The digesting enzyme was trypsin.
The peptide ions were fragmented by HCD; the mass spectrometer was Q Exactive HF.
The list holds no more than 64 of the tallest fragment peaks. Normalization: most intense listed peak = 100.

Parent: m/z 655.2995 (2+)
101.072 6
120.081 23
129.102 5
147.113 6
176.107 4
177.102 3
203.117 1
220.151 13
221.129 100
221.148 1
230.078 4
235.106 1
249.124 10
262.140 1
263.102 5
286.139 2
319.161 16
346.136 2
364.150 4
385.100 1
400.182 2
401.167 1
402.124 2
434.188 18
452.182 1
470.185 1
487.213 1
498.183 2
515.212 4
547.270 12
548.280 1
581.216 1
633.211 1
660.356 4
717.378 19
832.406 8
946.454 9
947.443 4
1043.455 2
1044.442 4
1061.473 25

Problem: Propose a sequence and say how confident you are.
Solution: TFDNDGLIDGDK
Posterior probability: 0.99

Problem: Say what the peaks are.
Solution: 147.113 y1, 262.140 y2, 319.161 y3, 434.188 y4, 547.270 y5, 660.356 y6, 717.378 y7, 832.406 y8, 946.454 y9, 1061.473 y10, 249.124 b2, 364.150 b3, 129.102 y1-H2O, 1043.455 y10-H2O, 1044.442 y10-NH3, 346.136 b3-H2O, 633.211 b6-NH3, 221.129 a2, 230.078 int DN, 235.106 int FD-CO, 263.102 int FD, 286.139 int DGL, 400.182 int NDGL, 401.167 int IDGD, 402.124 int DNDG, 120.081 imm. F

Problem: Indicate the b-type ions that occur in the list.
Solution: b2 and b3.

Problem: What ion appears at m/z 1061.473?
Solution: Peak at m/z 1061.473, assigned y10: the last 10 residues (DNDGLIDGDK), charge 1+.

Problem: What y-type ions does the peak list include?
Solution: y1, y2, y3, y4, y5, y6, y7, y8, y9 and y10.

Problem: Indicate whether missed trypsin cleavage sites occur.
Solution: Missed sites: 0.